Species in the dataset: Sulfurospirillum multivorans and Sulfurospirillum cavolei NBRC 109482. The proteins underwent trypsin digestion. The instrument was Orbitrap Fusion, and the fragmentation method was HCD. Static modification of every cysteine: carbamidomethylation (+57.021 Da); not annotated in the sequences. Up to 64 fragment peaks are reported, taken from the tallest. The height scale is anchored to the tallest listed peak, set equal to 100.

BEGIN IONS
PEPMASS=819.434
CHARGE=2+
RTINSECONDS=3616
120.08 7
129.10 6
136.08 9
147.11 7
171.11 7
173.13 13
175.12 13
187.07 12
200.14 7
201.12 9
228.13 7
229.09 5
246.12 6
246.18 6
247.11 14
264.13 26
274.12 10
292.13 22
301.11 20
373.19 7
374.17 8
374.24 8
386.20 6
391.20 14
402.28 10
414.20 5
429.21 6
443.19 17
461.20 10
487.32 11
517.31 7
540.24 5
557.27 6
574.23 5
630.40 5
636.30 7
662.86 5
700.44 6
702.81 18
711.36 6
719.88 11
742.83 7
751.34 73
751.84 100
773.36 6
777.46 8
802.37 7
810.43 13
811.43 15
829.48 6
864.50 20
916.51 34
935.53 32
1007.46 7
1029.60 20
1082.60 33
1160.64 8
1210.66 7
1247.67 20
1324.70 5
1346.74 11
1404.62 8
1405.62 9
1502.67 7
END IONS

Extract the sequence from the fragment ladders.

Given a precursor m/z of 819.434 and a charge of 2+, the neutral mass equals 1636.853 Da.

From the C-terminus, the y series, with water plus one proton (19.018) as its origin:
y1 147.11: +128.09 = K
y2 246.18: +99.07 = V
y3 374.24: +128.06 = Q
y4 487.32: +113.08 = L/I
y6 700.44: +213.12 = maybe G + R, or N + V; order not shown
y7 829.48: +129.04 = E
y8 916.51: +87.03 = S
y9 1029.60: +113.09 = L/I
y10 1160.64: +131.04 = M
y11 1247.67: +87.03 = S
y12 1346.74: +99.07 = V
The last y ion falls 291.12 short of MH+, which corresponds to maybe Q + Y; order not shown

b series, read from the N-terminus, starting from a proton (1.007):
b2 292.13: +291.12 = maybe Q + Y; order not shown
b3 391.20: +99.07 = V

The steps fix <gap 291.12>VSMLSE<gap 213.12>LQVK, where a mass stands for residues that they leave open. L = Leu or Ile.

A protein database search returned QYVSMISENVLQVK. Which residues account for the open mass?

291.12: QY, 291.122 by calculation
213.12: NV, 213.111 by calculation
The peptide's calculated mass is 1636.849 Da.

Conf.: confident
Assignments:
129.10 → y1-H2O+
136.08 → imm(Y)
147.11 → y1+
246.18 → y2+
264.13 → a2+
274.12 → b2-H2O+
292.13 → b2+
373.19 → b3-H2O+
374.17 → b3-NH3+
374.24 → y3+
391.20 → b3+
461.20 → b4-NH3+
487.32 → y4+
700.44 → y6+
810.43 → precursor-H2O++
829.48 → y7+
916.51 → y8+
1029.60 → y9+
1160.64 → y10+
1247.67 → y11+
1346.74 → y12+
Another precursor seems to contribute: SLNNQFASFIDKVR (2+), giving y1+ 175.12, b2+ 201.12, y3+ 402.28, b4+ 429.21, y4+ 517.31, b5+ 557.27, y5+ 630.40, y6+ 777.46, y7+ 864.50, y8+ 935.53, y9+ 1082.60, y10+ 1210.66, y11+ 1324.70